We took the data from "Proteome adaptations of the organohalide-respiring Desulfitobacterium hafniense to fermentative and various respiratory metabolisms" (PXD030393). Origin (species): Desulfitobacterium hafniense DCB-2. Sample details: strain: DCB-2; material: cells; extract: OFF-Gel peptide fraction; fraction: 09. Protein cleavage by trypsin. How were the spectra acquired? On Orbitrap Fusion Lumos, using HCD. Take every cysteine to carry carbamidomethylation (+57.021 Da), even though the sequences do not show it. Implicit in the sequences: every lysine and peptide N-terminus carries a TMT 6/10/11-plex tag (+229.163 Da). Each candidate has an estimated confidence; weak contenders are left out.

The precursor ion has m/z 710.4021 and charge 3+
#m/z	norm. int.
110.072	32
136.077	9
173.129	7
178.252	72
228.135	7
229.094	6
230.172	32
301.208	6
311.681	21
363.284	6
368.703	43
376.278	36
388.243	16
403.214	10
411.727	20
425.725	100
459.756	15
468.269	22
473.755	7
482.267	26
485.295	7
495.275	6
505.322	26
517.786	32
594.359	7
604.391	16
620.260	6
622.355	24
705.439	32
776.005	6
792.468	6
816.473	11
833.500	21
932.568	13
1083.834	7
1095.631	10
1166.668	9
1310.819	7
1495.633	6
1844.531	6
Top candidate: ASPHNNLAYVQTVEK
Confidence: 99%
Runners-up: -
Modified residues: only the fixed ones; Molecular formula: C89[13C]8H155N23[15N]2O28; Monoisotopic mass: 2128.1682 Da; Mass error: +7.6 ppm; Matched intensity: 73%; Backbone bonds with an ion: 14 of 14; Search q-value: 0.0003; Protein match: NADH-quinone oxidoreductase subunit D (nuoD, Q24UB8); Protein positions: 75-89; Protein's organism: Desulfitobacterium hafniense; Observed mass: 2128.184 Da; Peptide ends: one end was not made by the enzyme; Residues whose order the peaks leave open: none
Labelled peaks: 110.072: Imm-H; 136.077: Imm-Y; 228.135: internal-NL; 229.094: internal-NN; 230.172: tag ion; 301.208: b1; 311.681: b4++; 368.703: b5++; 376.278: y1; 388.243: b2; 425.725: b6++; 473.755: b7-NH3++; 482.267: b7++; 485.295: b3; 505.322: y2; 517.786: b8++; 594.359: a4; 604.391: y3; 622.355: b4; 705.439: y4; 816.473: y5-NH3; 833.500: y5; 932.568: y6; 1095.631: y7; 1166.668: y8